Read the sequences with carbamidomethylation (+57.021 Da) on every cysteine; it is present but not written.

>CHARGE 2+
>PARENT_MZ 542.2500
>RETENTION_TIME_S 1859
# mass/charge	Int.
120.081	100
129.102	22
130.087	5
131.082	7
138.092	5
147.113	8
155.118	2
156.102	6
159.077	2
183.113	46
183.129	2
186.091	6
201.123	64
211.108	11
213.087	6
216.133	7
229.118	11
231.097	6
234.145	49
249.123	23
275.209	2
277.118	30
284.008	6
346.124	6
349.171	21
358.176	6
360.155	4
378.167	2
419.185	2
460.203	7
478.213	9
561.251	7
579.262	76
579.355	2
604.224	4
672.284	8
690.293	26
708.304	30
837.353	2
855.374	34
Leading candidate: EVFETEDSK, 0.90
Theoretical neutral mass: 1082.4768 Da | Precursor mass error: +8.0 ppm | Source protein: Cell division cycle-associated protein 3 (CDCA3, Q99618) | Observed mass: 1082.485 Da | Order not shown by the fragments: E1-V2
What each peak is:
147.113  y1
234.145  y2
349.171  y3
478.213  y4
579.262  y5
708.304  y6
855.374  y7
229.118  b2
129.102  y1-H2O
130.087  y1-NH3
216.133  y2-H2O
460.203  y4-H2O
231.097  y4-NH3²⁺
561.251  y5-H2O
690.293  y6-H2O
419.185  y7-H2O²⁺
211.108  b2-H2O
358.176  b3-H2O
201.123  a2
249.123  int FE-CO
277.118  int FE
346.124  int TED
360.155  int FET-H2O
378.167  int FET
120.081  F immonium

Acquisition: The sample comes from Homo sapiens. The fragmentation method was HCD.